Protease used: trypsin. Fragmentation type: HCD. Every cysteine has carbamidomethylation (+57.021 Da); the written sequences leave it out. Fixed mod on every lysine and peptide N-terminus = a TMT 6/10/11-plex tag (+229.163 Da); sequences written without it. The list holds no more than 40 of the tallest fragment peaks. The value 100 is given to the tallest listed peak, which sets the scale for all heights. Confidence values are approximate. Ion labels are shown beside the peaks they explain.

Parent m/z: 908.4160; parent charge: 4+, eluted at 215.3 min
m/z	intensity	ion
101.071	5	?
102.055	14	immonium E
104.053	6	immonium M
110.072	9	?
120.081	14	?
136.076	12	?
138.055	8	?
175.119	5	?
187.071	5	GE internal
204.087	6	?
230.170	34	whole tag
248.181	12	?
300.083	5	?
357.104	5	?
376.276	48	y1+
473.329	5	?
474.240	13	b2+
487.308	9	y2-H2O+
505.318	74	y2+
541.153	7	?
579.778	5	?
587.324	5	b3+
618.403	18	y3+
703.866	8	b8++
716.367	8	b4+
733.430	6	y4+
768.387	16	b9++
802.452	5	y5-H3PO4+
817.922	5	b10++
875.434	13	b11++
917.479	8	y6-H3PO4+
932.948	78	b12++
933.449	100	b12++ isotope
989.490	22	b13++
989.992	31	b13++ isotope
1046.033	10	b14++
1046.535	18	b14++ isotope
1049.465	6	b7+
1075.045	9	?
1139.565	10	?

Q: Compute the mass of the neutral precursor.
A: That works out to 3629.635 Da: (m/z − 1.00728) × 4.

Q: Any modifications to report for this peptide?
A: Yes - phosphorylation on S18 and phosphorylation on S21.

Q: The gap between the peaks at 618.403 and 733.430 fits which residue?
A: The difference is 115.027, which corresponds to aspartate (D), residue mass 115.027.

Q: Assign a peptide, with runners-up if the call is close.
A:
1. EDLESMDKEVDDILGEGS[Phospho]DDS[Phospho]DIEK [0.99]

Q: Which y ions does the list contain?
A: y1, y2, y3 and y4.